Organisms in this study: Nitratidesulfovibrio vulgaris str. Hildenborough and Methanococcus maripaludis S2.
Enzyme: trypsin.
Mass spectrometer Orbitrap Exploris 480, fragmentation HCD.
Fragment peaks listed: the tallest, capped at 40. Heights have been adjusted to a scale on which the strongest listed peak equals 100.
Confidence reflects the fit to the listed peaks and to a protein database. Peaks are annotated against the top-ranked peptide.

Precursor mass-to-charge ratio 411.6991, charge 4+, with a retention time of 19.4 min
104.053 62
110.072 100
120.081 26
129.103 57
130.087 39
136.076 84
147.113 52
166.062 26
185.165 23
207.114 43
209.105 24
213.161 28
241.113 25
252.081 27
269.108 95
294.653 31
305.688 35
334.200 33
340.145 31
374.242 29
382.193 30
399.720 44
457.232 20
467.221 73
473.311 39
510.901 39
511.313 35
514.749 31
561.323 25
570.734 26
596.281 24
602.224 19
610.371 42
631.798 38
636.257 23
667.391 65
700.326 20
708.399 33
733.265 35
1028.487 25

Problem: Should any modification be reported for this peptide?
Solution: No.

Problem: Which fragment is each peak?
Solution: 104.053 [immonium M]; 110.072 [immonium H]; 129.103 [y1-H2O]; 130.087 [y1-NH3]; 136.076 [immonium Y]; 147.113 [y1]; 209.105 [internal HA]; 241.113 [internal MH-CO]; 269.108 [internal MH]; 305.688 [y5++]; 334.200 [y6++]; 340.145 [internal MHA]; 374.242 [y3]; 382.193 [b3]; 399.720 [y7++]; 457.232 [y8++]; 467.221 [y12+++]; 473.311 [y4]; 510.901 [y13+++]; 514.749 [y9++]; 596.281 [y10++]; 610.371 [y5]; 631.798 [y11++]; 667.391 [y6]; 700.326 [y12++]; 1028.487 [y9]

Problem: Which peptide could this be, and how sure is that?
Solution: LMHAYDDMGHVNIK
Posterior probability: 99%

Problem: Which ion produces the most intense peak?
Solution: The identity of the m/z 110.072 peak is immonium H: the immonium ion of histidine.

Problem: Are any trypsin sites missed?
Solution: No missed cleavages.

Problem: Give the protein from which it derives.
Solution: Hemolysin-type calcium-binding repeat protein (DVU_1012, Q72DB7, Nitratidesulfovibrio vulgaris), residues 2276 to 2289.

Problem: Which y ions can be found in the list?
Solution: y1, y3, y4, y5, y6, y7, y8, y9, y10, y11, y12 and y13.